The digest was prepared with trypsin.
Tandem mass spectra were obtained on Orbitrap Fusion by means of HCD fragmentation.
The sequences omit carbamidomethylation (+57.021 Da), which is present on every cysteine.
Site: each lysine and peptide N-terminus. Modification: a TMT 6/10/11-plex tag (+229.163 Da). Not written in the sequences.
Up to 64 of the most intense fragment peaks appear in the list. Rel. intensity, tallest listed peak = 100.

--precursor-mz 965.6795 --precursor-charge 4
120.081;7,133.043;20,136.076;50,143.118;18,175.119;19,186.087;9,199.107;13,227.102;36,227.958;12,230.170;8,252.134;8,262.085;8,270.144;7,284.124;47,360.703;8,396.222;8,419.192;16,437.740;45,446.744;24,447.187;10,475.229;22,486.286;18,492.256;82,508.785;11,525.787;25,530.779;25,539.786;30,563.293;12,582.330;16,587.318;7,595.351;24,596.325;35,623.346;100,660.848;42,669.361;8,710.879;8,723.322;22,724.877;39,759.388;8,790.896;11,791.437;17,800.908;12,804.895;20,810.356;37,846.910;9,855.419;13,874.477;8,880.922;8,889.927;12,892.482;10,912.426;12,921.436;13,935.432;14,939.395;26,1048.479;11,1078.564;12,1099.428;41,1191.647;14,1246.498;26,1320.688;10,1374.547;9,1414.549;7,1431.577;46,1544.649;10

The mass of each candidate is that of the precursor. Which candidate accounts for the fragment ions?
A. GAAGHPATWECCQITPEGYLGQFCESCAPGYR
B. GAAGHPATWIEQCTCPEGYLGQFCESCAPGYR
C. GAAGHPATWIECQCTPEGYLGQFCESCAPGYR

Answer: B
How many b and y ions does each candidate match? 22 for A, 29 for B and 27 for C.

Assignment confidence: very high, 99%
Fragment ions: {"imm. F": 120.081, "imm. C(cam)": 133.043, "imm. Y": 136.076, "y1": 175.119, "internal-GQ": 186.087, "internal-PE-CO": 199.107, "internal-PE": 227.102, "whole tag": 230.170, "internal-PAT-H2O": 252.134, "internal-CT": 262.085, "internal-PAT": 270.144, "internal-PEG": 284.124, "b6^2": 360.703, "b7^2": 396.222, "b8-H2O^2": 437.740, "b8^2": 446.744, "internal-PEGY": 447.187, "y4-NH3": 475.229, "b4": 486.286, "y4": 492.256, "b9-H2O^2": 530.779, "b9^2": 539.786, "y5": 563.293, "b10-H2O^2": 587.318, "a5": 595.351, "b10^2": 596.325, "b5": 623.346, "b11^2": 660.848, "y6": 723.322, "b12^2": 724.877, "b7": 791.437, "b13^2": 804.895, "y7": 810.356, "b14-NH3^2": 846.910, "b14^2": 855.419, "b8-H2O": 874.477, "b8": 892.482, "b15^2": 935.432, "y8": 939.395, "b17^2": 1048.479, "b9": 1078.564, "y9": 1099.428, "b10": 1191.647, "y10": 1246.498, "b11": 1320.688, "y11": 1374.547, "y12-NH3": 1414.549, "y12": 1431.577, "y13": 1544.649}